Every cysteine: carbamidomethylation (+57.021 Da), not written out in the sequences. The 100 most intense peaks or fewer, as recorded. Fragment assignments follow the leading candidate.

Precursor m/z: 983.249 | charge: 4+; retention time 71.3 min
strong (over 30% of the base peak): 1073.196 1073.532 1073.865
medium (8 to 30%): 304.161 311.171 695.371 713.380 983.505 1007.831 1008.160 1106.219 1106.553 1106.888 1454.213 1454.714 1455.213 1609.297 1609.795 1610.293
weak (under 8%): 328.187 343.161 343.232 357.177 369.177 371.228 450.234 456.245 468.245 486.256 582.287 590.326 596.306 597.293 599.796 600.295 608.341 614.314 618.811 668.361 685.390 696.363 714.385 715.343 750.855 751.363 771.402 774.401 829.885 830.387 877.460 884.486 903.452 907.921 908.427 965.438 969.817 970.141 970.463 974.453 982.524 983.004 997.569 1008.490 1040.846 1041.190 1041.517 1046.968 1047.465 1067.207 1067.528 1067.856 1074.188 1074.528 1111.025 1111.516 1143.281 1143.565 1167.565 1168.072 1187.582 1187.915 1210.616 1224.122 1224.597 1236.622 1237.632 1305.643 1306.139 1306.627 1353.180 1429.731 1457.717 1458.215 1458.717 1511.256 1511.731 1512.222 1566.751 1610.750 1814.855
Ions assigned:
304.161 y2
774.401 y6
903.452 y7
1236.622 y10
618.811 y10^2
668.361 y11^2
1610.750 y13
1814.855 y15
907.921 y15^2
965.438 y16^2
1046.968 y17^2
1111.025 y18^2
1167.565 y19^2
1224.122 y20^2
1305.643 y21^2
1454.213 y24^2
969.817 y24^3
1511.256 y25^2
1007.831 y25^3
1040.846 y26^3
1609.297 y27^2
1073.196 y27^3
1106.219 y28^3
371.228 b4
486.256 b5
614.314 b6
713.380 b7
1457.717 b26^2
1353.180 y22-H2O^2
468.245 b5-H2O
596.306 b6-H2O
597.293 b6-NH3
695.371 b7-H2O
696.363 b7-NH3
343.232 a4
685.390 a7
311.171 int. PVN
328.187 int. VLD
343.161 int. DQV
357.177 int. LDQ
456.245 int. VLDQ
608.341 int. PVNPSL
714.385 b7 M+1
908.427 y15^2 M+1
1008.160 y25^3 M+1
1008.490 y25^3 M+2
1041.190 y26^3 M+1
1041.517 y26^3 M+2
1047.465 y17^2 M+1
1073.532 y27^3 M+1
1073.865 y27^3 M+2
1106.553 y28^3 M+1
1106.888 y28^3 M+2
1168.072 y19^2 M+1
1237.632 y10 M+1
1306.139 y21^2 M+1
1454.714 y24^2 M+1
1455.213 y24^2 M+2
1458.215 b26^2 M+1
1458.717 b26^2 M+2
1609.795 y27^2 M+1
1610.293 y27^2 M+2
Likeliest peptide: GTVLDQVPVNPSLYLIKYDGFDCVYGLELNKDER 99%
Modified residues: only the fixed ones; Calculated mass: 3928.9557 Da; Explained intensity: 82%; Source protein: Spindlin-1 (SPIN1, Q9Y657); Protein positions: 74-107; Taxon: Homo sapiens

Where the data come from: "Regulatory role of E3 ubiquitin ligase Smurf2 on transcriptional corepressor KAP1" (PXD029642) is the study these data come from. The sample was prepared from Homo sapiens. Recorded for this sample: strain: HEK293T; material: cells; genotype: FLAG-KAP1 overexpression. The digestion used trypsin. The peptide ions were fragmented by HCD; the mass spectrometer was Q Exactive.